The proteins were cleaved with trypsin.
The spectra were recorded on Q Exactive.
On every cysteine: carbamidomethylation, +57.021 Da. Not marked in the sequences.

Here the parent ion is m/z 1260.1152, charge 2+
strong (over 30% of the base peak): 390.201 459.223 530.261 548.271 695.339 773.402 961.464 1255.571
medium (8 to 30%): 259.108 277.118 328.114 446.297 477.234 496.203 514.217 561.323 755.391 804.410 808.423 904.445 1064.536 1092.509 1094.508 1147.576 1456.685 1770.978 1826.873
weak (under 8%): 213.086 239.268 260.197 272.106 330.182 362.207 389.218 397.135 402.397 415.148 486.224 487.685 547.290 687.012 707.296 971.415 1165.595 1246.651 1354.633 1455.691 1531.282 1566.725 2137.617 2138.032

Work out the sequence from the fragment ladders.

For the precursor at m/z 1260.1152 in charge state 2+, the neutral mass is 2518.216 Da.

Stepping through the y ions from the C-terminus, beginning from water plus a proton (19.018):
y2 260.197: +241.179 = a gap that fits K + L/I (order open)
y4 446.297: +186.100 = a gap that fits S + V (order open)
y5 561.323: +115.026 = D
y7 773.402: +212.079 = a gap that fits D + P (order open)
y8 904.445: +131.043 = M
y9 961.464: +57.019 = G
y10 1092.509: +131.045 = M
y11 1255.571: +163.062 = Y
y12 1354.633: +99.062 = V
y13 1455.691: +101.058 = T
From the end of the y ladder to the whole peptide (MH+): 1063.53 = residues left unassigned

Reading from the N-terminal end, the b series starts at a proton (1.007):
b2 277.118: +276.111 = a gap that fits E + F (order open)
b3 390.201: +113.083 = L/I
b4 477.234: +87.033 = S
b5 548.271: +71.037 = A
b6 695.339: +147.068 = F
b7 808.423: +113.084 = L/I
b9 1064.536: +256.113 = a gap consistent with Q + Q
b10 1165.595: +101.059 = T

Partial sequence: <gap 276.111>LSAFL<gap 256.113>TVYMGM<gap 212.079>D<gap 186.100><gap 241.179>. Any L could be I.

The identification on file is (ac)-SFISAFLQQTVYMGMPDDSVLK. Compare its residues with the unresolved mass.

(ac)-SF weighs 276.111, for the gap of 276.111.
QQ weighs 256.117, for the gap of 256.113.
PD weighs 212.080, for the gap of 212.079.
SV weighs 186.100, for the gap of 186.100.
LK weighs 241.179, for the gap of 241.179.
Its calculated mass is 2518.212 Da, and the precursor gives 2518.216.

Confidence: 99%
Assigned peaks: 213.086 int. PD, 259.108 b2-H2O, 260.197 y2, 277.118 b2, 328.114 int. PDD, 362.207 a3, 389.218 int. FLQ, 390.201 b3, 415.148 int. PDDS, 446.297 y4, 459.223 b4-H2O, 477.234 b4, 514.217 int. PDDSV, 530.261 b5-H2O, 548.271 b5, 561.323 y5, 695.339 b6, 755.391 y7-H2O, 773.402 y7, 808.423 b7, 904.445 y8, 961.464 y9, 1064.536 b9, 1092.509 y10, 1147.576 b10-H2O, 1165.595 b10, 1246.651 b11-H2O, 1255.571 y11, 1354.633 y12, 1455.691 y13, 1566.725 y14-NH3